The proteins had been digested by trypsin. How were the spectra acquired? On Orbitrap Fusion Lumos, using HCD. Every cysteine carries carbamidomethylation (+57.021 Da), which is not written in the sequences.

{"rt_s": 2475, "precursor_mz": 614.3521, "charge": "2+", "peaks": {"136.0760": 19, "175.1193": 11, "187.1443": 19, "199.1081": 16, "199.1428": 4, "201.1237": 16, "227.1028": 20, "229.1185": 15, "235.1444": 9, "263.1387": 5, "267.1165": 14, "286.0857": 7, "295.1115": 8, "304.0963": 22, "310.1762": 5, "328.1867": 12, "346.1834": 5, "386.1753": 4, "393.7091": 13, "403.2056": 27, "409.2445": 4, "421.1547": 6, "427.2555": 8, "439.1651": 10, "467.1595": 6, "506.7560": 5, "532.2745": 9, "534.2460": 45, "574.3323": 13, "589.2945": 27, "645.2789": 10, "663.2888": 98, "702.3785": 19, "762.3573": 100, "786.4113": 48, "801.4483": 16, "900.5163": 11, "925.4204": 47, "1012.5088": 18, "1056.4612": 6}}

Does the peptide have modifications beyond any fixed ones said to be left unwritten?
None to report.

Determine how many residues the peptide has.
A total of 13 residues.

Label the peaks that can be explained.
mz,ion
201.1237,a2+
229.1185,b2+
310.1762,b3-H2O+
328.1867,b3+
409.2445,b4-H2O+
427.2555,b4+
532.2745,y6+
589.2945,y7+
702.3785,y8+
801.4483,y9+
900.5163,y10+

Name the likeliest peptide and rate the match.
* EVVVVIGPSGSGK | very strong, 99%
Probable co-eluting peptide: GDMYVEMGGNR, 2+, precursor 614.76. Ions: y1+ 175.1193, b3+ 304.0963, y3+ 346.1834, y4+ 403.2056, b4+ 467.1595, y5+ 534.2460, y6+ 663.2888, y7+ 762.3573, y8+ 925.4204, y9+ 1056.4612